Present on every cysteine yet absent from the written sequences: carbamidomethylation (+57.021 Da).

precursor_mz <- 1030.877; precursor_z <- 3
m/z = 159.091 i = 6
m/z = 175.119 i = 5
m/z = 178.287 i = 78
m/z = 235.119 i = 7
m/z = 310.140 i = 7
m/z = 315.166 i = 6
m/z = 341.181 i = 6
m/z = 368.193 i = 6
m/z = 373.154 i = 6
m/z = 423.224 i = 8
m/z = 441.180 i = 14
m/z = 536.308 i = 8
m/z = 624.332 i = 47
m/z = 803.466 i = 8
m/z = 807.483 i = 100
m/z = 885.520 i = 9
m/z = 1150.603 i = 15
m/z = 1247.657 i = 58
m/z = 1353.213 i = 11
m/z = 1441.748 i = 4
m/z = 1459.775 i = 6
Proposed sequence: ASVGAPPDILGPLGQNWGLPPMDPHIITAR (tentative, 60%) or none of these (tentative, 40%)
Ion assignments: 159.091 (imm. W), 175.119 (y1), 235.119 (int PH), 310.140 (int PPD), 315.166 (b4), 368.193 (b5-H2O), 423.224 (int PPDI), 441.180 (int PPMD), 536.308 (int PPDIL), 624.332 (y11^2), 807.483 (y7), 1150.603 (y10), 1247.657 (y11), 1353.213 (y25^2)

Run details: Organism: Escherichia coli. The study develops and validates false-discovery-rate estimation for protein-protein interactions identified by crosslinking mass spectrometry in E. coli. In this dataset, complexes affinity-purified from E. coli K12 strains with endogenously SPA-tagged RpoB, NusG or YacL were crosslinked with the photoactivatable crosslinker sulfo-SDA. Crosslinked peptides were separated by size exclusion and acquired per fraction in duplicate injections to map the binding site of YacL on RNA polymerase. Conditions of this sample: run type: fraction series; strain: K12; material: affinity pull-down eluate from cell lysate; genotype: SPA-tagged yacL; treatment: anti-FLAG pull-down, bait YacL; extract: sulfo-SDA crosslinked tryptic peptides, peptide size exclusion fraction; fraction: SEC fraction 06. Protease used: trypsin. The data come from Orbitrap Fusion Lumos.